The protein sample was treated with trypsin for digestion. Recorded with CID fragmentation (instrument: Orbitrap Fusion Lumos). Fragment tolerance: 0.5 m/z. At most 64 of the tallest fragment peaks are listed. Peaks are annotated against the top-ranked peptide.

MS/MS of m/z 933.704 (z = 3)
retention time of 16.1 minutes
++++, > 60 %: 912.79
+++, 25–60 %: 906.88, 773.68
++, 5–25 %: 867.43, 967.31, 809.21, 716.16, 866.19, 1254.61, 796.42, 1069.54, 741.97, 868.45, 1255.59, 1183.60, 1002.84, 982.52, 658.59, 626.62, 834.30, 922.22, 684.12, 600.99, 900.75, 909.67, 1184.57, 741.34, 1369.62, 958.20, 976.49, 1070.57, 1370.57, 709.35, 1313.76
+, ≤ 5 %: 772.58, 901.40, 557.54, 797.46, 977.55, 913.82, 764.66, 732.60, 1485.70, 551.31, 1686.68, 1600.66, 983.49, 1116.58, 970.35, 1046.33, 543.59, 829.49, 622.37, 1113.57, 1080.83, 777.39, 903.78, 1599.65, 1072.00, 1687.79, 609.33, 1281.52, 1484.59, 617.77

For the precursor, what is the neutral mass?
First m/z − 1.00728, then × 3: 2798.090 Da.

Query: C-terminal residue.
R, that is, arginine.

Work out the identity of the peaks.
y(4)	551.31
b(7)^2	557.54
b(8)^2	600.99
b(3)	609.33
y(5)	622.37
y(6)	709.35
b(10)^2	716.16
b(4)	772.58
b(11)^2	773.68
y(7)	796.42
y(7) iso1	797.46
b(12)^2	809.21
b(5)	829.49
b(13)^2	866.19
y(8)	867.43
y(8) iso1	868.45
b(14)^2	909.67
y(17)^2	912.79
b(15)^2	967.31
b(6)	976.49
b(6) iso1	977.55
y(9)	982.52
y(9) iso1	983.49
b(16)^2	1002.84
y(10)	1069.54
y(10) iso1	1070.57
b(7)	1113.57
y(11)	1183.60
y(11) iso1	1184.57
y(12)	1254.61
y(12) iso1	1255.59
y(13)	1369.62
y(13) iso1	1370.57
y(14)	1484.59
y(15)	1599.65
y(16)	1686.68
y(16) iso1	1687.79

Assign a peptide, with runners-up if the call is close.
(+229.16)-YESYGM(+15.99)HSDDDANSDASSAC(+57.02)SER
Estimated confidence: confident, 99%

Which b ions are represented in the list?
b3, b4, b5, b6, b7, b8, b10, b11, b12, b13, b14, b15 and b16.